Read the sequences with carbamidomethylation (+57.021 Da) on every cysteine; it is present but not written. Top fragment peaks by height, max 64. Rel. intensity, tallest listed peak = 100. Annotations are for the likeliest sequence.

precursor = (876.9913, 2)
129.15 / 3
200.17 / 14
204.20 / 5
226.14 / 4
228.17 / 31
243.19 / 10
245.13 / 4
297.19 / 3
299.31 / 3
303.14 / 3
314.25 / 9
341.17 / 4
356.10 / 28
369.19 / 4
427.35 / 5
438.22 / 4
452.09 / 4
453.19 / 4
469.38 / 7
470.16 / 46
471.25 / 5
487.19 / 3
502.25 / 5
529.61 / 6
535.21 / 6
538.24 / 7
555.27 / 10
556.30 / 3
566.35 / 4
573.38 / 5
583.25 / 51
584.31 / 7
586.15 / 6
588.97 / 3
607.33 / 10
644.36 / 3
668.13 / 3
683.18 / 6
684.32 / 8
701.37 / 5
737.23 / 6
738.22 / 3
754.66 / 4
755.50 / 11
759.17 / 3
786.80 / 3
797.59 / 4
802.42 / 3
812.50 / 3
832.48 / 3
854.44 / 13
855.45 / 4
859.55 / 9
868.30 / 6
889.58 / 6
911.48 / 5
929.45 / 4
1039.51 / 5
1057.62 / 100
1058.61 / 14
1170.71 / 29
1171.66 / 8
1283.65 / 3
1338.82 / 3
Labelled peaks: [(204.20, "y2"), (303.14, "y3"), (502.25, "y5"), (573.38, "y6"), (644.36, "y7"), (701.37, "y8"), (802.42, "y9"), (889.58, "y10"), (1057.62, "y12"), (1170.71, "y13"), (1283.65, "y14"), (228.17, "b3"), (356.10, "b4"), (470.16, "b5"), (583.25, "b6"), (684.32, "y8-NH3"), (1039.51, "y12-H2O"), (452.09, "b5-H2O"), (566.35, "b6-NH3"), (200.17, "a3"), (555.27, "a6 or y6-H2O"), (471.25, "b5 isotope"), (584.31, "b6 isotope"), (1058.61, "y12 isotope"), (1171.66, "y13 isotope")]
Suggested sequence: (+27.99)-GAAQNIIPASTGAAKAVGK
Conf.: 90%
PTMs: formylation on the N-terminus
Chemical formula: C75H129N23O25
Precursor error: +8.6 ppm
Matched intensity: 67%
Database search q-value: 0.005
Precursor neutral mass: 1751.968 Da

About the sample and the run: Taxon: Sus scrofa domesticus. The study asks which proteins in seminal plasma extracellular vesicles relate to sperm motility in boars. Eight Duroc boars were split into high and low sperm motility groups (four each), and vesicle proteomes were compared by label-free LC-MS/MS alongside whole-transcriptome sequencing. Sample details: strain: Duroc; material: seminal plasma extracellular vesicles; method: nano-LC C18, Orbitrap Fusion Lumos, positive mode, data-dependent acquisition. Proteolysis: trypsin. Fragmentation mode: HCD. The fragment scans are low resolution (about ±0.5 m/z).